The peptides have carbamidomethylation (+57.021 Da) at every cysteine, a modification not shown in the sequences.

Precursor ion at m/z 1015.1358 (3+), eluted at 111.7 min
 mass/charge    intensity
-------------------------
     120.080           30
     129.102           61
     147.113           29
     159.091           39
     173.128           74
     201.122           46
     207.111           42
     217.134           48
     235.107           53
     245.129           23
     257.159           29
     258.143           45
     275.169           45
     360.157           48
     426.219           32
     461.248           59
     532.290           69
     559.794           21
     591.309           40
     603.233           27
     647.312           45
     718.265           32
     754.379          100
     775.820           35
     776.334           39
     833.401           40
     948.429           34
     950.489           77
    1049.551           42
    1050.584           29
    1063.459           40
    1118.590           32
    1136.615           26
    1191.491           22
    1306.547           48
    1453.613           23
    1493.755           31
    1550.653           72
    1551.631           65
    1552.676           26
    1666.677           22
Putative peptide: SFIKDYPVVSIEDPFDQDDWDAWQK
Assignment confidence: confident
PTMs: none
Chemical formula: C141H195N31O45
Monoisotopic mass: 3042.3923 Da
Matched intensity: 88%
Bonds covered: 19 of 24
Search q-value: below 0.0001
Residues whose order the peaks leave open: S1-F2, I3-D5, I11-D13
Fragment annotation:
- immonium F, 120.080
- y1-H2O, 129.102
- y1, 147.113
- immonium W, 159.091
- internal SI-CO, 173.128
- internal SI, 201.122
- a2, 207.111
- internal PF-CO, 217.134
- b2, 235.107
- internal PF, 245.129
- y2-H2O, 257.159
- y2-NH3, 258.143
- y2, 275.169
- internal DPF, 360.157
- b7^2, 426.219
- y3, 461.248
- y4, 532.290
- b10-H2O^2, 559.794
- b5, 591.309
- y5, 647.312
- internal PFDQDD, 718.265
- b6, 754.379
- y12^2, 775.820
- y6, 833.401
- y7, 948.429
- b8, 950.489
- b9, 1049.551
- y8, 1063.459
- b10-H2O, 1118.590
- b10, 1136.615
- y9, 1191.491
- y10, 1306.547
- y11, 1453.613
- b13, 1493.755
- y12, 1550.653

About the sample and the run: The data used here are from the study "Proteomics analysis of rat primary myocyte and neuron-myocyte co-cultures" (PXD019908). The sample under study is from Rattus norvegicus. The enzyme used for digestion was trypsin. The mass spectrometer was Q Exactive.